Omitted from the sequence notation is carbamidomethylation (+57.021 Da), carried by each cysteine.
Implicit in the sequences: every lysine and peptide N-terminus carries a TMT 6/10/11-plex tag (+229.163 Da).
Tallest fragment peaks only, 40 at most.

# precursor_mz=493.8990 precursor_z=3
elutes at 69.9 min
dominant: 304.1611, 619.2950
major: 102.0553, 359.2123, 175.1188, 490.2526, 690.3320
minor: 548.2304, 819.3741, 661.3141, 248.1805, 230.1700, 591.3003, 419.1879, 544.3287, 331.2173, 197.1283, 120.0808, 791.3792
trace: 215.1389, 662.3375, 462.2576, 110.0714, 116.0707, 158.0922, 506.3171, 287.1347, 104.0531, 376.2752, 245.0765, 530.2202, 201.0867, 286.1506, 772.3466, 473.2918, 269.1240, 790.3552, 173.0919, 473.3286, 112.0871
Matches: {"EMEAELEDER": "99%"}
Elemental formula: C57[13C]4H99N14[15N]O25S | Calculated monoisotopic mass: 1478.6762 Da | Intensity explained: 85% | Backbone bonds with an ion: 9 of 9 | Protein: Myosin-9 (Myh9, Q8VDD5) | Position in protein: 1593-1602 | Organism: Mus musculus | Observed mass: 1478.675 Da
Peaks accounted for: 175.1188 y1; 304.1611 y2; 419.1879 y3; 548.2304 y4; 661.3141 y5; 790.3552 y6; 359.2123 b1; 490.2526 b2; 619.2950 b3; 690.3320 b4; 819.3741 b5; 158.0922 y1-NH3; 286.1506 y2-H2O; 287.1347 y2-NH3; 530.2202 y4-H2O; 772.3466 y6-H2O; 331.2173 a1; 462.2576 a2; 591.3003 a3; 662.3375 a4; 791.3792 a5; 173.0919 int(EA-CO); 201.0867 int(EA); 245.0765 int(ED); 102.0553 E immonium; 104.0531 M immonium; 112.0871 R-NH3 immonium; 230.1700 cleaved tag

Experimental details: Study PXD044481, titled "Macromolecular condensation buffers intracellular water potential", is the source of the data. Sample origin: Mus musculus. Experimental condition: material: primary lung fibroblasts; tmt channels: control, hypoosmotic, hyperosmotic, low temperature, high temperature (duplicates) mixed in one run. Proteins were digested with trypsin. Spectra were recorded on Q Exactive using HCD fragmentation.